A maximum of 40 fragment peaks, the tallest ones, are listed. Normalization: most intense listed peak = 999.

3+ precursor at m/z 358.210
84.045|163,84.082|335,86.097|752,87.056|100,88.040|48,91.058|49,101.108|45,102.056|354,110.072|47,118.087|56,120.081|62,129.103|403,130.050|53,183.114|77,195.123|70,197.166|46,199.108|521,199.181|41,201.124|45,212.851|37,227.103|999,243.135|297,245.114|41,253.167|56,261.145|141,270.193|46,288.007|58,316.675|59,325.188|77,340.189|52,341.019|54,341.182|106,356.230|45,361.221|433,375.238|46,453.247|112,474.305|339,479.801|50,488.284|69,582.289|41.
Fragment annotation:
118.087 → y(1)
361.221 → y(3)
474.305 → y(4)
356.230 → b(3)
453.247 → b(4)-NH3
582.289 → b(5)-NH3
101.108 → a(1)
84.045 → imm(E-H2O)
84.082 → imm(K-NH3)
86.097 → imm(L/I)
87.056 → imm(N)
102.056 → imm(E)
What it could be:
  KINNEIRSV, 0.99
Formula: C45H81N15O15
Theoretical neutral mass: 1071.6037 Da
Cleavages seen: 4 of 8
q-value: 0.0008
Order not fixed by the main ion series: K1-N3, N4-E5, R7-S8

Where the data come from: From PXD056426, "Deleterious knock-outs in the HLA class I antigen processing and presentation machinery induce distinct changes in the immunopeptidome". organism=Homo sapiens. HLA-I complexes immunoprecipitated with cross-linked W6/32 antibody from 10^8 cells, C18 desalting, iRT spike-in; Easy-nLC 1200 with 450 mm C18 column, 120 min gradient, Q Exactive HF-X, DDA Top20 and DIA. Sample details: strain: HAP1; material: cultured cells; extract: HLA class I immunopeptides (W6/32 immunoprecipitation). Take into account that no protease digestion was applied to these peptides. Acquired with HCD fragmentation.